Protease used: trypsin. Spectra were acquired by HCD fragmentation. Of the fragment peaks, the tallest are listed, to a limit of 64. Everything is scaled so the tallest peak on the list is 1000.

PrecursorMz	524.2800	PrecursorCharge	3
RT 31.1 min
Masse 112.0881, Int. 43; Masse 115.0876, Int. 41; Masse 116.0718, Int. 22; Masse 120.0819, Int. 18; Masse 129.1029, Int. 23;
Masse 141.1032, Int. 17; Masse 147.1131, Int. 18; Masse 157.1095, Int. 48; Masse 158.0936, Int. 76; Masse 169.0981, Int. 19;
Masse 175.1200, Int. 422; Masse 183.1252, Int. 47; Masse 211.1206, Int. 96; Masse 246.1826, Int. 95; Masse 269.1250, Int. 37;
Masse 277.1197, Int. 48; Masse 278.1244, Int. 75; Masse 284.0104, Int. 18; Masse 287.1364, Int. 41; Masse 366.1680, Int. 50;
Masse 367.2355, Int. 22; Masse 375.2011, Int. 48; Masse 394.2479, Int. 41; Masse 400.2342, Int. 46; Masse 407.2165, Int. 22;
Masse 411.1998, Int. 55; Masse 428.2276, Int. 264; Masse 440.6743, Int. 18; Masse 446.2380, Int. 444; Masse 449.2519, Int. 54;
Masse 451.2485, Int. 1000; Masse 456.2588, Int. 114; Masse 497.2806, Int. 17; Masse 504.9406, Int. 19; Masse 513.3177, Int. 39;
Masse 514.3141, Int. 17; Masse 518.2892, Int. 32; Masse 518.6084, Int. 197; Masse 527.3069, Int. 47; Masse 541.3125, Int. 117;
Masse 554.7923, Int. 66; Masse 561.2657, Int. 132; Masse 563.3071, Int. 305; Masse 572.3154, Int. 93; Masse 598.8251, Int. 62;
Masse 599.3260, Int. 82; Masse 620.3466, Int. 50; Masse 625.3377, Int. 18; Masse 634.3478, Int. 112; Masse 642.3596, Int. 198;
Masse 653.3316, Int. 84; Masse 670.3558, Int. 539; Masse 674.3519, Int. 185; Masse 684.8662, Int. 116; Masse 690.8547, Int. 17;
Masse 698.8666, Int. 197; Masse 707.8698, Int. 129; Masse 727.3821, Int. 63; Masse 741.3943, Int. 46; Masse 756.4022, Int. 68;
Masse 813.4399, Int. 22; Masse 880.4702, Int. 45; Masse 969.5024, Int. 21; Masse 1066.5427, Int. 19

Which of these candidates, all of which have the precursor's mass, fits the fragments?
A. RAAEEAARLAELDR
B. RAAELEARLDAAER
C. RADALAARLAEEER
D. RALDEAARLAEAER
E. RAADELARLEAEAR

Option: B; peptide: RAAELEARLDAAER. Number of matched b and y ions: 5 for A, 17 for B, 4 for C, 8 for D and 8 for E.

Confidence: probable
Peak assignments: imm(R-NH3) at 112.0881; y1-H2O at 157.1095; y1-NH3 at 158.0936; y1 at 175.1200; b2-NH3 at 211.1206; y2-NH3 at 287.1364; y3 at 375.2011; a4 at 400.2342; y7-NH3++ at 407.2165; b4-NH3 at 411.1998; b4 at 428.2276; y4 at 446.2380; b8++ at 449.2519; y8++ at 451.2485; int ARLD at 456.2588; b9-NH3++ at 497.2806; a5 at 513.3177; precursor-NH3+++ at 518.6084; b5 at 541.3125; b10-NH3++ at 554.7923; y5 at 561.2657; b10++ at 563.3071; y10++ at 572.3154; b11++ at 598.8251; b11++ 13C at 599.3260; b12-H2O++ at 625.3377; b12++ at 634.3478; a6 at 642.3596; b6-NH3 at 653.3316; b6 at 670.3558; y6 at 674.3519; b13++ at 698.8666; y13++ at 707.8698; b7 at 741.3943; b8-NH3 at 880.4702